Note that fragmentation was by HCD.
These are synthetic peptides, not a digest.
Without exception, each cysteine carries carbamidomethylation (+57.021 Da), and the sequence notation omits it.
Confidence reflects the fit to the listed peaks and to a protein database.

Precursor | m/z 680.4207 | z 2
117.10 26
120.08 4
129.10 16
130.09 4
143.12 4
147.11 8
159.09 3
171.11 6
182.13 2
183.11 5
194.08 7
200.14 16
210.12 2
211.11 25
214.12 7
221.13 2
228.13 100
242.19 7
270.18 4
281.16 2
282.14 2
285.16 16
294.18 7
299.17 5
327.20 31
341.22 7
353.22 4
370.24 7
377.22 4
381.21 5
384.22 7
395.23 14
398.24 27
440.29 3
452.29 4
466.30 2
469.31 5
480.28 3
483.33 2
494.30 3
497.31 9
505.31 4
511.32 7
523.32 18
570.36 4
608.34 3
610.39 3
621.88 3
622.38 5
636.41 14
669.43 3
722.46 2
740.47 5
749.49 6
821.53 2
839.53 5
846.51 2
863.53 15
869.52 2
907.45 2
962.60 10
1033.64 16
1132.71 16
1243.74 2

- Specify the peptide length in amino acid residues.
  Residues: 12.

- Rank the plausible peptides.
  VQVAVNILKTFK (99%)

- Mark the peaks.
  120.08: immonium F | 129.10: y1-H2O | 130.09: y1-NH3 | 143.12: int VA-CO | 147.11: y1 | 171.11: int VA | 200.14: a2 | 210.12: b2-H2O | 211.11: b2-NH3 | 214.12: int VN | 228.13: b2 | 242.19: int LK | 270.18: int VAV | 285.16: int AVN | 294.18: y2 | 299.17: int QVA | 327.20: b3 | 341.22: int NIL | 370.24: a4 | 377.22: y3-H2O | 381.21: b4-NH3 | 384.22: int VAVN | 395.23: y3 | 398.24: b4 | 440.29: int VNIL | 469.31: a5 | 480.28: b5-NH3 | 497.31: b5 | 505.31: y4-H2O | 523.32: y4 | 621.88: y11-H2O 2+ | 622.38: y11-NH3 2+ | 636.41: y5 | 749.49: y6 | 846.51: y7-NH3 | 863.53: y7 | 962.60: y8 | 1033.64: y9 | 1132.71: y10 | 1243.74: y11-NH3

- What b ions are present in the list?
  b2, b3, b4 and b5.

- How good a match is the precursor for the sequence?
  The m/z calculates to 680.4216, so the error is -1.3 ppm.